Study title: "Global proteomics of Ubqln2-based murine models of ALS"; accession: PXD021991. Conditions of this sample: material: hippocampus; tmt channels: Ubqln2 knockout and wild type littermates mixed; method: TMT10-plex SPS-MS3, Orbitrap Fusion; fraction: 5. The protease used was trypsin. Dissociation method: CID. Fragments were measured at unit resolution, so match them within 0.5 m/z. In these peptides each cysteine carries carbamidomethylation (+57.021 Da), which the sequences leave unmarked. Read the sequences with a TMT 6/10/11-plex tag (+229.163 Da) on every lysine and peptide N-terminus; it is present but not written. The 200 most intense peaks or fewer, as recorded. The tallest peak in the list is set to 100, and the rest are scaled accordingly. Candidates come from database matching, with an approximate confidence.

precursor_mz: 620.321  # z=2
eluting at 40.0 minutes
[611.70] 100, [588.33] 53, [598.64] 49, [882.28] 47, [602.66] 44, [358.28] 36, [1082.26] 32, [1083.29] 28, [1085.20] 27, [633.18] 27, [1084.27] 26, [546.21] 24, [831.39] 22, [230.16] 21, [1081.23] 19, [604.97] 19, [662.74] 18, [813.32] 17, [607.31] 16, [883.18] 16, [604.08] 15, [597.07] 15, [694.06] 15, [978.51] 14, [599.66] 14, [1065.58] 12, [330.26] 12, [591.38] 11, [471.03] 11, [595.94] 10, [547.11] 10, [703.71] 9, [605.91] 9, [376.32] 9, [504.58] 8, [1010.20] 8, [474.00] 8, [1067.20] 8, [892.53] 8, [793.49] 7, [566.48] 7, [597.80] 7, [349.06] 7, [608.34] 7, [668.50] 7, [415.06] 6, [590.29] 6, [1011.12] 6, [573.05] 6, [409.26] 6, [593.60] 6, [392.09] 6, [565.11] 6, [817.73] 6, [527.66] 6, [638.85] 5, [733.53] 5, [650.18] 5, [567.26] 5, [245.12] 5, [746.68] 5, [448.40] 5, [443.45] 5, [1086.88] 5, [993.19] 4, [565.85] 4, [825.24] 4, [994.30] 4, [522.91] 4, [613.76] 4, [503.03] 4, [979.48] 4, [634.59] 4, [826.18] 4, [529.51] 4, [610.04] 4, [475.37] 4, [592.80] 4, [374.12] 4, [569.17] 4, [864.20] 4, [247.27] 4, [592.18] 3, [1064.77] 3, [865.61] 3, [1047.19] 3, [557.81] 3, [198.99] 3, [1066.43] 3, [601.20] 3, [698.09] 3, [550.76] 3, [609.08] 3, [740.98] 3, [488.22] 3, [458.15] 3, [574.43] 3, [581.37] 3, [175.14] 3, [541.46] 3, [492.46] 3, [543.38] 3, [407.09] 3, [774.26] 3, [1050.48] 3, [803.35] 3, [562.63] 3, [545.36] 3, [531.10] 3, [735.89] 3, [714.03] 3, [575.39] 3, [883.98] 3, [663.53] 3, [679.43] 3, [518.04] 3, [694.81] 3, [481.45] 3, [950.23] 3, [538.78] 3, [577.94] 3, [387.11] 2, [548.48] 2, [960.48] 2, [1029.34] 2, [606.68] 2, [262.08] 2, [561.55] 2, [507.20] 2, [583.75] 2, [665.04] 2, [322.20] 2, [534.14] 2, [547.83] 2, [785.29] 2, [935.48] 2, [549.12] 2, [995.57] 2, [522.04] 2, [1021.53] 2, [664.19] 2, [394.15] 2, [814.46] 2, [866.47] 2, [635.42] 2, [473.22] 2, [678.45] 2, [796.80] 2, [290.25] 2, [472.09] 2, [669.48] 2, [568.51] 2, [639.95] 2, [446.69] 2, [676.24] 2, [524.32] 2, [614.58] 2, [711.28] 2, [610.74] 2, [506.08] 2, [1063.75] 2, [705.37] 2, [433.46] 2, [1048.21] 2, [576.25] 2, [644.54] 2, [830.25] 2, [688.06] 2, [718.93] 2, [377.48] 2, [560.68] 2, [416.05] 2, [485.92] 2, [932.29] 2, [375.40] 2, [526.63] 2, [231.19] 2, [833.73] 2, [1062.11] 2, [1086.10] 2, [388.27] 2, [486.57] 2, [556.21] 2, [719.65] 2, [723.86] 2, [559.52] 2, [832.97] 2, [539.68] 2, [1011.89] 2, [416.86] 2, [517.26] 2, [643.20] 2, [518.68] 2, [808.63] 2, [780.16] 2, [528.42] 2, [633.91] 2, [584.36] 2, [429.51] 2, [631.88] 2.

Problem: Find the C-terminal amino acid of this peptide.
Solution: Arginine, symbol R.

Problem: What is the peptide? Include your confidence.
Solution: QGMSPTFSR
Probability correct: 99%

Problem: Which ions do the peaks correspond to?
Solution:
175.14 y1
262.08 y2
409.26 y3
607.31 y5
694.06 y6
882.28 y8
358.28 b1
546.21 b3
633.18 b4
831.39 b6
978.51 b7
1065.58 b8
813.32 b6-H2O
960.48 b7-H2O
330.26 a1
611.70 p-H2O++
547.11 b3 isotope
608.34 y5 isotope
883.18 y8 isotope
979.48 b7 isotope
1066.43 b8 isotope